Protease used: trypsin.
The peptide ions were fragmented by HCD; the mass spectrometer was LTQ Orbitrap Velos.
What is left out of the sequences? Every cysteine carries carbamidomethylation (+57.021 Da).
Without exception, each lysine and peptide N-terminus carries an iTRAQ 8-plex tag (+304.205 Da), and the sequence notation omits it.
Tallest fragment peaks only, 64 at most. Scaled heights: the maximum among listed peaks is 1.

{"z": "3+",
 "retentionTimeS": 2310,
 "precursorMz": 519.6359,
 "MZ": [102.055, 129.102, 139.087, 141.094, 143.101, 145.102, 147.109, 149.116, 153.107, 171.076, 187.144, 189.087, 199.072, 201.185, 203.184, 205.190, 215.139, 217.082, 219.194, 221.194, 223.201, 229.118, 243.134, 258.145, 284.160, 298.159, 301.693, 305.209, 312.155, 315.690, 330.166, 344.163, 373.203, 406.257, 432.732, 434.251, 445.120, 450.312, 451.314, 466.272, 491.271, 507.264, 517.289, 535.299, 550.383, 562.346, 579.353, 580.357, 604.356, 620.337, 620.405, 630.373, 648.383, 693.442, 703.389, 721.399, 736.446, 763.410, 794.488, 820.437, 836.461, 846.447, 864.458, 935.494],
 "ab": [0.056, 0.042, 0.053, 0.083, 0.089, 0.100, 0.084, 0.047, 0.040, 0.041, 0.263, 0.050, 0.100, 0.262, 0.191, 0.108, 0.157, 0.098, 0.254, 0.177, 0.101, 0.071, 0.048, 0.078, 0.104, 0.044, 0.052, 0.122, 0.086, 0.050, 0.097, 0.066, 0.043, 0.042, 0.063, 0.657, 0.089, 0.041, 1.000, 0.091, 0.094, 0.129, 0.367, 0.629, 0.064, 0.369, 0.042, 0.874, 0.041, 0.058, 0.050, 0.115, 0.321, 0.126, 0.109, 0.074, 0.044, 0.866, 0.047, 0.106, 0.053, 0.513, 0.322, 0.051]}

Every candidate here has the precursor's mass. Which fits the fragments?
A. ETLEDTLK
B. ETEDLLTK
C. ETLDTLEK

Option C. b and y ions that find a matching peak: 5 for A, 4 for B and 9 for C.

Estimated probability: 99%
What each peak is: 451.314 (y1) | 580.357 (y2) | 693.442 (y3) | 794.488 (y4) | 434.251 (b1) | 535.299 (b2) | 648.383 (b3) | 763.410 (b4) | 864.458 (b5) | 562.346 (y2-H2O) | 517.289 (b2-H2O) | 630.373 (b3-H2O) | 846.447 (b5-H2O) | 406.257 (a1) | 836.461 (a5) | 187.144 (TL-CO internal) | 189.087 (DT-CO internal) | 199.072 (DT-H2O internal) | 215.139 (TL internal) | 217.082 (DT internal) | 229.118 (LD internal) | 243.134 (LE internal) | 312.155 (TLD-H2O internal) | 330.166 (TLD internal) | 102.055 (immonium E) | 305.209 (whole tag)